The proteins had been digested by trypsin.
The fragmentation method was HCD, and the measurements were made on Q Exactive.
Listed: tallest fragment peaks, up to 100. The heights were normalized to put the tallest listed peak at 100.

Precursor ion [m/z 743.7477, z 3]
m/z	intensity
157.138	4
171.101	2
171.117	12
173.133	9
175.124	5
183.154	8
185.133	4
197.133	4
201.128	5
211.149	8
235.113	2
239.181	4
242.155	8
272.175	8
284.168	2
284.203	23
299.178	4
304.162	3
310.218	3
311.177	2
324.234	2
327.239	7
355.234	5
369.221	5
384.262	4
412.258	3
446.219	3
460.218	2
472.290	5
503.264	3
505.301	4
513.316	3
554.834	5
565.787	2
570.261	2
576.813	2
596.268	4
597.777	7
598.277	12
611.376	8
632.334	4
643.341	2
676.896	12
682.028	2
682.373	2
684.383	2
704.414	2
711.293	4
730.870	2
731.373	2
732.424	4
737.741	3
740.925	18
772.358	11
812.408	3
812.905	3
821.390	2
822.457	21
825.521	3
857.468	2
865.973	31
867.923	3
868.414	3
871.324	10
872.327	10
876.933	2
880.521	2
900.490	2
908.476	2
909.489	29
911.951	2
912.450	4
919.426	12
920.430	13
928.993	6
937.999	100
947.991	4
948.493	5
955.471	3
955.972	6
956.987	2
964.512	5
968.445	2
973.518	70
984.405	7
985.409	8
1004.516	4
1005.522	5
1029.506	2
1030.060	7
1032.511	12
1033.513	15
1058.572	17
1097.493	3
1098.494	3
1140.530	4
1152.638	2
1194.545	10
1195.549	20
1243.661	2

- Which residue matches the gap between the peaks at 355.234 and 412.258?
  The distance between the peaks is 57.024, which fits the residue mass of glycine (G), 57.021.

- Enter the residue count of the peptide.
  22 amino acid residues.

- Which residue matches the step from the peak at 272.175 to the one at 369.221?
  Gap 97.046: proline (P), residue mass 97.053.

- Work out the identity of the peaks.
  y2 272.175, a4 327.239, b4 355.234, y3 369.221, a5 384.262, b5 412.258, y10++ 505.301, y11++ 554.834, y12++ 611.376, y13++ 676.896, b8-H2O 731.373, precursor-H2O+++ 737.741, y14++ 740.925, y15++ 822.457, y16++ 865.973, y17-H2O++ 900.490, y17++ 909.489, y18-H2O++ 928.993, y18++ 937.999, y19-H2O++ 964.512, y19++ 973.518, y20++ 1030.060, y21++ 1058.572

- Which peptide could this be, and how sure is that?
  LGLAGSSYQMLVSGVLAGRPPR
Certainty: secure
Probable co-eluting peptide: SGGREGIDFLPLIC(+57.02)DYEER (3+), giving y2 304.162, y4 596.268, y5 711.293, b8 772.358, y6 871.324, b9 919.426, y7 984.405, b10 1032.511, y8 1097.493, y9 1194.545